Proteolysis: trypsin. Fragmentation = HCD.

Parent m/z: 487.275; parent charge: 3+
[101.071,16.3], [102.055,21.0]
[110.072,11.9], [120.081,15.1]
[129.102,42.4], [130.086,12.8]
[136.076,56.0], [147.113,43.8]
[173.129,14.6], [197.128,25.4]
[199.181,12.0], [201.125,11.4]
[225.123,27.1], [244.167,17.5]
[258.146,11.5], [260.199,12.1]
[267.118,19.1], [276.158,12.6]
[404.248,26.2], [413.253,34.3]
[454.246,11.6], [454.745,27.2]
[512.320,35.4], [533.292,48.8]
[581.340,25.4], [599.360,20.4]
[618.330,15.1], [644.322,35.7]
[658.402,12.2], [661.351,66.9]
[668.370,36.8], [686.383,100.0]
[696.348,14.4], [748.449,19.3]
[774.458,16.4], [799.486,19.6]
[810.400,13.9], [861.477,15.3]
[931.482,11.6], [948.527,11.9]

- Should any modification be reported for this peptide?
  Modified: yes (acetylation on the N-terminus).

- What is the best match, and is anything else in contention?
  {"[Acetyl]-RLTVSSLQESGLK": "high"}

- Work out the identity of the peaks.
  101.071	imm(Q)
102.055	imm(E)
129.102	y1-H2O
130.086	y1-NH3
147.113	y1
173.129	int. TV-CO
201.125	int. TV
258.146	y5-H2O^2
260.199	y2
404.248	y4
413.253	b3
512.320	b4
533.292	y5
581.340	b5-H2O
599.360	b5
644.322	y6-NH3
661.351	y6
668.370	b6-H2O
686.383	b6
861.477	y8
931.482	y9-NH3

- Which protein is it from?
  Filamin-A (FLNA, P21333), residues 2334 to 2346.

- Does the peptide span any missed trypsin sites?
  1, C-terminal to R1.